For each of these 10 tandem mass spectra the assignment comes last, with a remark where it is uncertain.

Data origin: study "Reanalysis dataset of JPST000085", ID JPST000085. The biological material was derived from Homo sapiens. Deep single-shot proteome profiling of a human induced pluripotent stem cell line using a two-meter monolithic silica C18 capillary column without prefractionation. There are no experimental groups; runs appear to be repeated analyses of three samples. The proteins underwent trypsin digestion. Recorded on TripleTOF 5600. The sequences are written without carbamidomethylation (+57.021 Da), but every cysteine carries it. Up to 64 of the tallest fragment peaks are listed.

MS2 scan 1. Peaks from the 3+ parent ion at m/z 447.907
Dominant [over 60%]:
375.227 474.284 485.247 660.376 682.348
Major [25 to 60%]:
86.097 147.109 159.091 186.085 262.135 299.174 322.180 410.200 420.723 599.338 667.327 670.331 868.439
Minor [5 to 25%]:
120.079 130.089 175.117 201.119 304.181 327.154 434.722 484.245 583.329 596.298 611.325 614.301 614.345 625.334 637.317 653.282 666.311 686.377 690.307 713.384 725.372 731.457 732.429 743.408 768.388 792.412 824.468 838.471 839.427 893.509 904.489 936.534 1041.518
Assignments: none made
Sequences that fit: unassigned

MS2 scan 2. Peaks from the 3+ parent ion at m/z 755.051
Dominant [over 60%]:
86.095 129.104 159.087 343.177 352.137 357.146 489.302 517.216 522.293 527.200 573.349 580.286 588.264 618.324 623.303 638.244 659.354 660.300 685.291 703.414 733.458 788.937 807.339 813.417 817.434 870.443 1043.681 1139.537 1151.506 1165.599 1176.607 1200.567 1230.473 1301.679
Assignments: none made
Sequences that fit: unknown

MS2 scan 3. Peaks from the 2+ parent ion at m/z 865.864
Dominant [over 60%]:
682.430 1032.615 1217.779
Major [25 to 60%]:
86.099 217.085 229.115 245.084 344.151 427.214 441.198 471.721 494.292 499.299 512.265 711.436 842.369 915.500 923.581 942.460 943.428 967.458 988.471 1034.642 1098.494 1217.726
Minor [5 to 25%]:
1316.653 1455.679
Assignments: none made
Sequences that fit: no confident match

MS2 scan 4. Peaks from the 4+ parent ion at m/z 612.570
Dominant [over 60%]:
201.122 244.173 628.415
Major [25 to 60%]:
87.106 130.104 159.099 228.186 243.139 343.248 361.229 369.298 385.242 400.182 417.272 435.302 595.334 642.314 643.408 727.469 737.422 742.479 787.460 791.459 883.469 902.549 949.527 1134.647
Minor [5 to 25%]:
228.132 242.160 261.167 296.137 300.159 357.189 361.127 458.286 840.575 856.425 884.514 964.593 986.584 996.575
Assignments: none made
Sequences that fit: unknown

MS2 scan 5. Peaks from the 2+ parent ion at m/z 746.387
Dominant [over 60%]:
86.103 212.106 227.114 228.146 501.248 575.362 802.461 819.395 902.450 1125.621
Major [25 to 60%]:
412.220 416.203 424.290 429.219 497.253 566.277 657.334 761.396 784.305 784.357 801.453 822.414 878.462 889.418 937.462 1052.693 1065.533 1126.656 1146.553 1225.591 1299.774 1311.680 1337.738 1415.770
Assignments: none made
Sequences that fit: unassigned

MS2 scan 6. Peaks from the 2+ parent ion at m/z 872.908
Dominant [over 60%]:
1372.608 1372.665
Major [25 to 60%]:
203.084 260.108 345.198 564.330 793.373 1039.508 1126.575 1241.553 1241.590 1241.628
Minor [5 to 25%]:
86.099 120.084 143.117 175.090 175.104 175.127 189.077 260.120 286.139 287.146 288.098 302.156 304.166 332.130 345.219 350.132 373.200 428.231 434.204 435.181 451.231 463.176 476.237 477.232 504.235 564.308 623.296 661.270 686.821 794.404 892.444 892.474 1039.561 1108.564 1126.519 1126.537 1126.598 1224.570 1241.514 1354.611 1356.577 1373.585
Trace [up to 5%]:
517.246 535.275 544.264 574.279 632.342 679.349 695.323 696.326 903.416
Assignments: none made
Sequences that fit: no reliable match

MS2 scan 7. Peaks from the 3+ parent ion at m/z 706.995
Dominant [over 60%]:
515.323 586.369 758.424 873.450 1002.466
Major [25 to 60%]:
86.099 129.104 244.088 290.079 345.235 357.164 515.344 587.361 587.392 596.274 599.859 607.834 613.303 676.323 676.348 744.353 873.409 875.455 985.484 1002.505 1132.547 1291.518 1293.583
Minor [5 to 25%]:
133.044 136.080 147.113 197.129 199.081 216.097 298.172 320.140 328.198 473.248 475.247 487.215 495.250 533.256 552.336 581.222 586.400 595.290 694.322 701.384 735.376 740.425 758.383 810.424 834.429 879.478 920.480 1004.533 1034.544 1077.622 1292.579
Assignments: none made
Sequences that fit: unidentified

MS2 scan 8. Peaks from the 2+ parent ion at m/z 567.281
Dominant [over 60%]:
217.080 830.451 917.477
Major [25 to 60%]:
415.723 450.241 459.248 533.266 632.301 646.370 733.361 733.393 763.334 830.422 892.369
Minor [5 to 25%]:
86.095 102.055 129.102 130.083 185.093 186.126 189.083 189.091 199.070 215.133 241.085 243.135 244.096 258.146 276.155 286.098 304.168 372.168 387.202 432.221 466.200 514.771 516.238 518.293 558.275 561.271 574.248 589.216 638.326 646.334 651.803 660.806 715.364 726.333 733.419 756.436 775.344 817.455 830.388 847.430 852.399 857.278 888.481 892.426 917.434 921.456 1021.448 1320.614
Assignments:
y3: 432.221
y4: 533.266
y6: 733.393
y7: 830.422
y7(2+): 415.723
y8: 917.477
b2: 217.080
b8: 830.388
y4-NH3: 516.238
y6-H2O: 715.364
y8-H2O(2+): 450.241
b2-H2O: 199.070
a2: 189.083
p-H2O(2+): 558.275
imm(L/I): 86.095
imm(E): 102.055
Sequences that fit:
1. SESPSLTQER - favoured

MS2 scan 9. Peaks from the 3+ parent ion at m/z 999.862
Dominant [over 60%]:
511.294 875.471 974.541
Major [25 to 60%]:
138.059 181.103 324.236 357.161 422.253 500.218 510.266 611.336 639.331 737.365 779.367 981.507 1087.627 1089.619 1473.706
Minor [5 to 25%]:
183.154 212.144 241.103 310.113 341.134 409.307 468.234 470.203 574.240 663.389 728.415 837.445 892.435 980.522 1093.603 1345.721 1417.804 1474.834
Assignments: none made
Sequences that fit: unidentified

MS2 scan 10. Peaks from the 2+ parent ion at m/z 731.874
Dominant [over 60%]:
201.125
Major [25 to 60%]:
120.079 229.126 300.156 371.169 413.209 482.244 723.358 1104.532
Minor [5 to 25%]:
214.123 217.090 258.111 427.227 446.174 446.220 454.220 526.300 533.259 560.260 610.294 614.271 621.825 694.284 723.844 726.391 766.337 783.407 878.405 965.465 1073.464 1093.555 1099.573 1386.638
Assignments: none made
Sequences that fit: not identified